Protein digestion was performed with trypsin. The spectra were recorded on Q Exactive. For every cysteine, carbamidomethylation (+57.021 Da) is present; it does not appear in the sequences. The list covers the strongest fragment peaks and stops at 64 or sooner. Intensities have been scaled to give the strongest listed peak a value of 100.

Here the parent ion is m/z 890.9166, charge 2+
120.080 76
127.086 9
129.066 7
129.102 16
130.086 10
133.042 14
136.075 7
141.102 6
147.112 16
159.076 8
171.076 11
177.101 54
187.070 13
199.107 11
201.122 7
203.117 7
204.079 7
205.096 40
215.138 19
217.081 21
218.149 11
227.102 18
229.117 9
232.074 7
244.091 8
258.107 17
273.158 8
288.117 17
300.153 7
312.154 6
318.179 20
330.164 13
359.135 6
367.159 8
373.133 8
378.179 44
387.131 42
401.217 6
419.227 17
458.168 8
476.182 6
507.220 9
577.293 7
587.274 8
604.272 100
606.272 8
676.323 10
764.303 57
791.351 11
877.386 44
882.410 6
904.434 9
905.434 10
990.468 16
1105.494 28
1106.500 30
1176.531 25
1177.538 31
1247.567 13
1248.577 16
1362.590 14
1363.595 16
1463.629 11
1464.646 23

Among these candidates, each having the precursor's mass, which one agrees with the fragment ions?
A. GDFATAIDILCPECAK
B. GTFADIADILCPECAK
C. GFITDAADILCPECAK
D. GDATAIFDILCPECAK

Chosen: C (GFITDAADILCPECAK). How many b and y ions match? 13 for A, 15 for B, 20 for C and 14 for D.

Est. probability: 99%
Labelled peaks: 147.112 (y(1)), 218.149 (y(2)), 378.179 (y(3)), 507.220 (y(4)), 604.272 (y(5)), 764.303 (y(6)), 877.386 (y(7)), 990.468 (y(8)), 1105.494 (y(9)), 1176.531 (y(10)), 1247.567 (y(11)), 1362.590 (y(12)), 1463.629 (y(13)), 205.096 (b(2)), 318.179 (b(3)), 419.227 (b(4)), 676.323 (b(7)), 791.351 (b(8)), 904.434 (b(9)), 1177.538 (b(11)), 129.102 (y(1)-H2O), 130.086 (y(1)-NH3), 201.122 (y(2)-NH3), 401.217 (b(4)-H2O), 587.274 (b(6)-H2O), 177.101 (a(2)), 159.076 (int. DA-CO), 187.070 (int. DA), 199.107 (int. PE-CO), 204.079 (int. CA-CO), 215.138 (int. IT), 217.081 (int. TD), 227.102 (int. PE), 229.117 (int. DI), 232.074 (int. CA), 258.107 (int. DAA), 288.117 (int. TDA), 300.153 (int. ADI), 312.154 (int. ITD-H2O), 330.164 (int. ITD), 373.133 (int. DAAD), 387.131 (int. CPE), 458.168 (int. PECA), 120.080 (imm. F), 133.042 (imm. C(cam)), 905.434 (b(9) M+1), 1106.500 (y(9) M+1), 1248.577 (y(11) M+1), 1363.595 (y(12) M+1)